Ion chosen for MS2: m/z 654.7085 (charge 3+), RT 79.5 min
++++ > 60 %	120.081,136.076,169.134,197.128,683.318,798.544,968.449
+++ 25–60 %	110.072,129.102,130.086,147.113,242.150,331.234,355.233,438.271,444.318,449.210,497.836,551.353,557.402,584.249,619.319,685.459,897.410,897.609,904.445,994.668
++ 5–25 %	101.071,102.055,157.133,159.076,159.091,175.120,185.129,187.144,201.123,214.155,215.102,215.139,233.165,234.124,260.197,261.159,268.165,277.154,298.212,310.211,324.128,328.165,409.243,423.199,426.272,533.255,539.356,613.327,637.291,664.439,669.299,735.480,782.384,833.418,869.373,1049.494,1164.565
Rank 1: IM[Oxidation]HGEVVDAPVLQILAIK
Probability: 99%
Mods: oxidation on M2; Mass error: +0.9 ppm; Share of listed intensity explained: 71%; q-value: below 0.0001; From protein: Replication protein A 70 kDa DNA-binding subunit (RPA1, Q24492)
Peak identities: y1 at 147.113, y2 at 260.197, y3 at 331.234, y4 at 444.318, y5 at 557.402, y6 at 685.459, y7 at 798.544, y8 at 897.609, y9 at 994.668, y9++ at 497.836, b5 at 584.249, b6 at 683.318, b7 at 782.384, b8 at 897.410, b8++ at 449.210, b9 at 968.449, b10++ at 533.255, b11 at 1164.565, y1-H2O at 129.102, y1-NH3 at 130.086, b2-CH4SO at 197.128, b6-CH4SO at 619.319, b8-CH4SO at 833.418, b9-CH4SO at 904.445, internal LA-CO at 157.133, internal LA at 185.129, internal LQ-CO at 214.155, internal VD at 215.102, internal LQ at 242.150, internal APV at 268.165, internal ILA at 298.212, internal PVL at 310.211, internal HGE at 324.128, internal LQI at 355.233, internal HGEV at 423.199, internal QILA at 426.272, internal PVLQ at 438.271, internal PVLQI at 551.353, internal PVLQIL at 664.439, imm Q at 101.071, imm E at 102.055, imm H at 110.072

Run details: The sample comes from Drosophila melanogaster. Protease: trypsin. Spectra were acquired by HCD fragmentation; the instrument was Q Exactive.